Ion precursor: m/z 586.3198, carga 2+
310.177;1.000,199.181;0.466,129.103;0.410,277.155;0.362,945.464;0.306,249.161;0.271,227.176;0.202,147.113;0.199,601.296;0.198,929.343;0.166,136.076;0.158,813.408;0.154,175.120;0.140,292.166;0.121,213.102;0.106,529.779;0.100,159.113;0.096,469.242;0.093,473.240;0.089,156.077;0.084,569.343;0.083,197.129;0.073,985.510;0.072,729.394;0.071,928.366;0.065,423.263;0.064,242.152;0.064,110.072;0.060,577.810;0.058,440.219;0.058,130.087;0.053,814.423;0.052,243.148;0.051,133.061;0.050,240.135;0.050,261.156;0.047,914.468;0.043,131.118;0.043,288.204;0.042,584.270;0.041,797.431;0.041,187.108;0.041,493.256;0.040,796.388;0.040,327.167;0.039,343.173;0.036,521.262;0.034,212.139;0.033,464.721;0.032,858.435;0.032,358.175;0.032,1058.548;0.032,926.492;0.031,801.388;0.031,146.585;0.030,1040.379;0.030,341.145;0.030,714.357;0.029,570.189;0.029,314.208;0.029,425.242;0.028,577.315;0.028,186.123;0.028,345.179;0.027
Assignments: 133.06 = y1, 261.16 = y2, 601.30 = y5, 729.39 = y6, 858.44 = y7, 945.46 = y8, 473.24 = y8++, 1058.55 = y9, 529.78 = y9++, 227.18 = b2, 314.21 = b3, 358.18 = y3-NH3, 584.27 = y5-NH3, 464.72 = y8-NH3++, 521.26 = y9-NH3++, 425.24 = b4-H2O, 199.18 = a2, 577.32 = precursor-H2O++, 577.81 = precursor-NH3++, 327.17 = int. SEK-H2O, 341.15 = int. PEN, 345.18 = int. SEK, 469.24 = int. KPEN
Top hit: LLSEKPENKN - 99%
PTMs: none; Theoretical neutral mass: 1170.6245 Da; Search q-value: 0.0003; Organism: Danio rerio; Termini: one end was not made by the enzyme

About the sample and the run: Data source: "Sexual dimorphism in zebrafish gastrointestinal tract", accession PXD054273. Source organism: Danio rerio. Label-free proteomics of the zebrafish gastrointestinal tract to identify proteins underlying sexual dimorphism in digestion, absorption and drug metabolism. GI tract homogenized in 1% SDS with sonication; proteins run ~2 cm into 12% SDS-PAGE, in-gel reduction, alkylation and trypsin digestion; peptides extracted with formic acid/acetonitrile; label-free LC-MS/MS on Q Exactive HF. Sample conditions: material: gastrointestinal tract. Digestion: trypsin. MS/MS on Q Exactive HF, fragmentation by HCD.